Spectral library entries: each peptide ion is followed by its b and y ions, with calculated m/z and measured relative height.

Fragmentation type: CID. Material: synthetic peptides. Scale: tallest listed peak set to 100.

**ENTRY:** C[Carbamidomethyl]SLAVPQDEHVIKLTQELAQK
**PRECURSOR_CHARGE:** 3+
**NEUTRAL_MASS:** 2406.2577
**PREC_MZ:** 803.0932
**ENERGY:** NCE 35
230.150 | 1 [y4++]
248.070 | 7 [b2]
275.171 | 2 [y2]
346.208 | 2 [y3]
361.154 | 70 [b3]
409.224 | 1 [y7++]
432.191 | 82 [b4]
459.293 | 8 [y4]
529.814 | 14 [y9++]
531.260 | 100 [b5]
586.356 | 2 [y10++]
588.335 | 10 [y5]
628.312 | 8 [b6]
635.890 | 5 [y11++]
675.330 | 10 [b12++]
704.420 | 15 [y12++]
716.394 | 9 [y6]
739.377 | 17 [b13++]
756.371 | 3 [b7]
768.941 | 22 [y13++]
795.919 | 6 [b14++]
817.441 | 13 [y7]
826.454 | 7 [y14++]
846.443 | 5 [b15++]
871.398 | 3 [b8]
890.484 | 10 [y15++]
910.472 | 4 [b16++]
930.525 | 33 [y8]
974.993 | 4 [b17++]
1000.440 | 3 [b9]
1031.536 | 8 [b18++]
1058.620 | 7 [y9]
1067.054 | 15 [b19++]
1131.083 | 8 [b20++]
1171.704 | 7 [y10]
1236.568 | 1 [b11]
1270.773 | 1 [y11]
1349.652 | 5 [b12]
1407.832 | 2 [y12]
1477.747 | 3 [b13]
1536.874 | 1 [y13]

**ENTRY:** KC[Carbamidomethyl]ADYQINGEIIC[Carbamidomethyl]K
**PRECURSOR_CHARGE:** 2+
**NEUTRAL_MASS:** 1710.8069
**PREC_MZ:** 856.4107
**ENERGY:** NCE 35
289.133 | 10 [b2]
307.143 | 42 [y2]
360.170 | 6 [b3]
417.213 | 1 [y7++]
420.228 | 32 [y3]
440.205 | 1 [b7++]
475.197 | 38 [b4]
497.227 | 1 [b8++]
525.737 | 4 [b9++]
533.312 | 34 [y4]
590.259 | 5 [b10++]
619.316 | 1 [y10++]
638.260 | 24 [b5]
646.801 | 7 [b11++]
662.354 | 8 [y5]
676.829 | 4 [y11++]
703.343 | 5 [b12++]
712.348 | 1 [y12++]
719.376 | 35 [y6]
766.319 | 24 [b6]
783.358 | 17 [b13++]
792.363 | 49 [y13++]
833.419 | 81 [y7]
879.403 | 35 [b7]
946.503 | 59 [y8]
993.446 | 18 [b8]
1050.467 | 5 [b9]
1074.561 | 41 [y9]
1179.510 | 34 [b10]
1237.625 | 100 [y10]
1292.594 | 49 [b11]
1352.651 | 25 [y11]
1405.678 | 64 [b12]
1423.689 | 31 [y12]
1565.709 | 11 [b13]
1583.719 | 30 [y13]

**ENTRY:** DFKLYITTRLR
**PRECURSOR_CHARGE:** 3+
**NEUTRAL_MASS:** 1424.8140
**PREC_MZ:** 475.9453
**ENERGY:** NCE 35
144.605 | 1 [y2++]
175.119 | 6 [y1]
222.656 | 1 [y3++]
252.644 | 1 [b4++]
263.103 | 4 [b2]
273.180 | 1 [y4++]
323.703 | 2 [y5++]
334.176 | 1 [b5++]
390.718 | 1 [b6++]
441.242 | 5 [b7++]
444.304 | 1 [y3]
461.777 | 90 [y7++]
491.766 | 1 [b8++]
504.282 | 8 [b4]
545.352 | 1 [y4]
569.816 | 2 [b9++]
582.367 | 100 [y9++]
626.358 | 2 [b10++]
646.399 | 2 [y5]
655.901 | 3 [y10++]
667.345 | 2 [b5]
759.484 | 1 [y6]
780.429 | 1 [b6]
881.477 | 1 [b7]
922.547 | 1 [y7]
982.524 | 1 [b8]
1035.631 | 1 [y8]
1138.625 | 1 [b9]

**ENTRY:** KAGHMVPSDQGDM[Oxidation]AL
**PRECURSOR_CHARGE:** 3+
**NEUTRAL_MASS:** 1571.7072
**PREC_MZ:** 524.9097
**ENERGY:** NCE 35
200.139 | 1 [b2]
203.139 | 2 [y2]
257.161 | 1 [b3]
263.134 | 1 [b5++]
312.668 | 4 [b6++]
350.174 | 1 [y3]
361.194 | 1 [b7++]
394.220 | 1 [b4]
404.710 | 1 [b8++]
462.224 | 2 [b9++]
522.223 | 1 [y5]
525.260 | 1 [b5]
554.764 | 1 [b11++]
612.277 | 6 [b12++]
624.329 | 4 [b6]
650.281 | 1 [y6]
658.784 | 1 [y12++]
685.795 | 21 [b13++]
687.295 | 1 [y13++]
721.314 | 100 [b14++]
721.381 | 100 [b7]
765.308 | 1 [y7]
808.413 | 1 [b8]
852.340 | 1 [y8]
923.440 | 1 [b9]
949.393 | 1 [y9]
1048.462 | 1 [y10]
1051.499 | 1 [b10]
1108.520 | 1 [b11]
1223.547 | 1 [b12]

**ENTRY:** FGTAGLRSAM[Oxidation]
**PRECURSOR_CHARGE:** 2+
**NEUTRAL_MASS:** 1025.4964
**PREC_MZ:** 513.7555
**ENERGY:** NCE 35
166.053 | 18 [y1]
205.097 | 9 [b2]
237.090 | 5 [y2]
297.157 | 1 [y5++]
306.145 | 20 [b3]
324.122 | 8 [y3]
325.668 | 2 [y6++]
352.198 | 1 [b7++]
361.187 | 4 [y7++]
377.182 | 13 [b4]
395.714 | 1 [b8++]
411.711 | 27 [y8++]
431.233 | 8 [b9++]
434.203 | 5 [b5]
440.221 | 7 [y9++]
480.223 | 39 [y4]
547.287 | 6 [b6]
593.308 | 24 [y5]
650.329 | 100 [y6]
703.389 | 14 [b7]
721.366 | 37 [y7]
790.421 | 5 [b8]
822.414 | 11 [y8]
861.458 | 34 [b9]
879.435 | 6 [y9]

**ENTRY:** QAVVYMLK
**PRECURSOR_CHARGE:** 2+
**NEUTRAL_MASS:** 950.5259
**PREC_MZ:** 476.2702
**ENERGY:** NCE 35
147.113 | 3 [y1]
200.103 | 5 [b2]
260.197 | 10 [y2]
299.171 | 5 [b3]
327.188 | 1 [y5++]
376.722 | 9 [y6++]
391.237 | 32 [y3]
398.240 | 2 [b4]
412.241 | 1 [y7++]
554.301 | 100 [y4]
653.369 | 29 [y5]
692.344 | 1 [b6]
752.438 | 11 [y6]
805.428 | 6 [b7]
823.475 | 2 [y7]

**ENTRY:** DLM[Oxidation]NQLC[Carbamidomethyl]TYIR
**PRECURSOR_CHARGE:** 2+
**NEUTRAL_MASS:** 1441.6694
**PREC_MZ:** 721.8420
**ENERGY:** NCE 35
229.118 | 1 [b2]
288.203 | 19 [y2]
376.154 | 15 [b3]
413.218 | 1 [y6++]
451.266 | 32 [y3]
477.247 | 2 [y7++]
490.197 | 7 [b4]
534.269 | 3 [y8++]
552.314 | 54 [y4]
607.786 | 98 [y9++]
618.255 | 37 [b5]
664.328 | 12 [y10++]
712.345 | 100 [y5]
731.339 | 21 [b6]
825.429 | 79 [y6]
891.370 | 21 [b7]
953.487 | 17 [y7]
992.418 | 13 [b8]
1067.530 | 53 [y8]
1155.481 | 13 [b9]
1214.566 | 3 [y9]
1268.565 | 23 [b10]

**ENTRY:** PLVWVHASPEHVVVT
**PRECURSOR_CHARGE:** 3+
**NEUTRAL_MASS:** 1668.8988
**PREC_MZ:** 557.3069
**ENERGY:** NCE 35
211.144 | 7 [b2]
219.134 | 9 [y2]
310.213 | 3 [b3]
318.202 | 2 [y3]
342.190 | 1 [y6++]
366.713 | 16 [b6++]
402.232 | 9 [b7++]
417.271 | 1 [y4]
434.232 | 1 [y8++]
445.748 | 11 [b8++]
469.751 | 2 [y9++]
494.274 | 2 [b9++]
496.292 | 2 [b4]
538.280 | 3 [y10++]
587.814 | 1 [y11++]
595.360 | 4 [b5]
627.325 | 45 [b11++]
676.859 | 66 [b12++]
680.854 | 9 [y12++]
683.372 | 1 [y6]
726.393 | 100 [b13++]
730.388 | 45 [y13++]
732.419 | 3 [b6]
775.928 | 44 [b14++]
780.425 | 4 [y7]
786.930 | 9 [y14++]
803.456 | 1 [b7]
867.457 | 4 [y8]
890.488 | 2 [b8]
938.494 | 3 [y9]
987.541 | 1 [b9]
1075.553 | 1 [y10]
1116.584 | 1 [b10]
1174.621 | 1 [y11]
1253.643 | 1 [b11]

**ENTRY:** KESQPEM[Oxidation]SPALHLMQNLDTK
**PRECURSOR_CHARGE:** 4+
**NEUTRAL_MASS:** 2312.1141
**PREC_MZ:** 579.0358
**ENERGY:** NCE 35
173.092 | 1 [b3++]
182.097 | 1 [y3++]
237.121 | 1 [b4++]
248.160 | 7 [y2]
258.145 | 4 [b2]
285.648 | 5 [b5++]
295.661 | 1 [y5++]
345.177 | 4 [b3]
350.169 | 21 [b6++]
363.187 | 1 [y3]
367.190 | 2 [y9+++]
404.885 | 2 [y10+++]
423.687 | 10 [b7++]
425.210 | 5 [y7++]
428.564 | 4 [y11+++]
451.215 | 7 [b12+++]
460.915 | 17 [y12+++]
467.203 | 15 [b8++]
473.235 | 34 [b4]
476.271 | 3 [y4]
481.752 | 3 [y8++]
489.926 | 9 [y13+++]
515.729 | 11 [b9++]
538.937 | 17 [y14+++]
550.282 | 5 [y9++]
551.248 | 15 [b10++]
570.288 | 100 [b5]
575.276 | 1 [b15+++]
590.314 | 2 [y5]
606.824 | 1 [y10++]
607.790 | 4 [b11++]
613.291 | 3 [b16+++]
614.303 | 47 [y16+++]
642.342 | 6 [y11++]
650.985 | 4 [b17+++]
656.989 | 3 [y17+++]
676.319 | 4 [b12++]
689.328 | 7 [b18+++]
690.869 | 50 [y12++]
699.331 | 17 [b6]
718.373 | 8 [y6]
729.014 | 2 [y19+++]
732.861 | 3 [b13++]
734.385 | 57 [y13++]
807.903 | 91 [y14++]
846.366 | 3 [b7]
849.413 | 2 [y7]
862.411 | 2 [b15++]
872.424 | 1 [y15++]
919.432 | 2 [b16++]
920.950 | 2 [y16++]
933.398 | 3 [b8]
962.498 | 1 [y8]
984.979 | 1 [y17++]
1028.495 | 1 [y18++]
1030.451 | 1 [b9]
1099.556 | 1 [y9]
1101.488 | 1 [b10]
1212.641 | 1 [y10]
1214.572 | 1 [b11]

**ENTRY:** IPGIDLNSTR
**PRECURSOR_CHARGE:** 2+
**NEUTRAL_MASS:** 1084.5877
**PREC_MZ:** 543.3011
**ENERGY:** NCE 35
175.119 | 1 [y1]
211.144 | 1 [b2]
268.166 | 3 [b3]
276.167 | 1 [y2]
295.666 | 1 [y5++]
353.180 | 3 [y6++]
363.199 | 1 [y3]
381.250 | 2 [b4]
409.722 | 1 [y7++]
438.233 | 1 [y8++]
477.242 | 3 [y4]
486.759 | 100 [y9++]
496.277 | 3 [b5]
590.326 | 5 [y5]
609.361 | 1 [b6]
705.353 | 13 [y6]
723.404 | 1 [b7]
810.436 | 1 [b8]
818.437 | 2 [y7]
875.458 | 14 [y8]
911.483 | 1 [b9]
972.511 | 4 [y9]

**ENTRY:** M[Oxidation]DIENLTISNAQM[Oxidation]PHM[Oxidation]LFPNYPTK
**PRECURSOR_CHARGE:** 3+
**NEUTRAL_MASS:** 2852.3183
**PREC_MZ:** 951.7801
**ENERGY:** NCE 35
345.213 | 3 [y3]
360.190 | 1 [y6++]
376.154 | 8 [b3]
490.266 | 1 [y8++]
505.196 | 5 [b4]
508.277 | 3 [y4]
619.239 | 4 [b5]
622.320 | 1 [y5]
632.313 | 6 [y10++]
680.840 | 20 [y11++]
719.372 | 15 [y6]
732.323 | 22 [b6]
754.357 | 12 [y12++]
818.387 | 10 [y13++]
833.371 | 8 [b7]
853.905 | 12 [y14++]
864.390 | 2 [b15++]
866.441 | 6 [y7]
954.443 | 1 [y16++]
979.525 | 6 [y8]
994.450 | 1 [b17++]
1010.985 | 47 [y17++]
1033.487 | 3 [b9]
1061.508 | 100 [y18++]
1126.560 | 4 [y9]
1147.530 | 2 [b10]
1173.532 | 1 [b20++]
1218.567 | 4 [b11]
1346.626 | 3 [b12]
1354.114 | 4 [b23++]
1360.672 | 7 [y11]
1493.661 | 5 [b13]
1507.707 | 1 [y12]
1590.714 | 1 [b14]
1635.766 | 1 [y13]
1706.803 | 1 [y14]
1727.773 | 1 [b15]